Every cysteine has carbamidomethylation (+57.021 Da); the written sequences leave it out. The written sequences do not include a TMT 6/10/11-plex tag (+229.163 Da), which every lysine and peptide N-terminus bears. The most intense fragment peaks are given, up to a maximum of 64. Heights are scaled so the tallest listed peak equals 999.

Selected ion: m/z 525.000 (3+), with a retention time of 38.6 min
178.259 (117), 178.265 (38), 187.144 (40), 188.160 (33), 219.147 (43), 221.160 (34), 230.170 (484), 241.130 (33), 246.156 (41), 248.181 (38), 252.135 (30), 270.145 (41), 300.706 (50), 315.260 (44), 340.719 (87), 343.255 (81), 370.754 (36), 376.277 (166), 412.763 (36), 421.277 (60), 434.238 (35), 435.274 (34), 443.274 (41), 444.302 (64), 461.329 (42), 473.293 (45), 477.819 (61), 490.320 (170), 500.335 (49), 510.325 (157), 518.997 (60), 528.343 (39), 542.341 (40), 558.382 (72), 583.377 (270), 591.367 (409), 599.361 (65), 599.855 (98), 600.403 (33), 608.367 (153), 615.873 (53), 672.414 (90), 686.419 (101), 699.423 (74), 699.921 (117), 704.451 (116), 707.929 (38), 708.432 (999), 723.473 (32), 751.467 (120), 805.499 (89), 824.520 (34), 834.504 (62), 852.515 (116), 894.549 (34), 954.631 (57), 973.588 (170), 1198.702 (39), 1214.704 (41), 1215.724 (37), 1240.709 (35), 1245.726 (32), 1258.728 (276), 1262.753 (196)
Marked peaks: 376.28 [y1 +K], 490.32 [y2 +N], 591.37 [y3 +T], 704.45 [y4 +I], 805.50 [y5 +T], 973.59 [y7 +PA], 615.87 [y9++ +TR], 343.26 [b1 +L], 444.30 [b2 +T], 600.40 [b3 +R], 300.71 [b3++], 435.27 [b6++ +PAT], 542.34 [b8++ +IT], 599.36 [b9++ +N], 473.29 [y2-NH3], 583.38 [b3-NH3], 340.72 [b4-NH3++], 751.47 [b5-NH3], 852.52 [b6-NH3], 315.26 [a1], 519.00 [precursor-H2O+++], 252.14 [int PAT-H2O], 270.15 [int PAT], 230.17 [whole tag]
Suggested sequence: LTRPATITNK
Probability: 0.99
Formula: C64[13C]8H127N17[15N]2O19
Calculated mass: 1571.9765 Da
Intensity explained: 44%
Cleavages seen: 8 of 9

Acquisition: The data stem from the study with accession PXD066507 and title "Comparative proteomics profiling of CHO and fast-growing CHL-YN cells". The sample comes from Cricetulus griseus. Recorded for this sample: tmt channels: CHO-K1-IgG cells, CHL-YN-IgG cells, lung tissue (triplicates); fraction: 24. enzyme=trypsin. MS2 spectra: HCD, acquired on Orbitrap Fusion Lumos.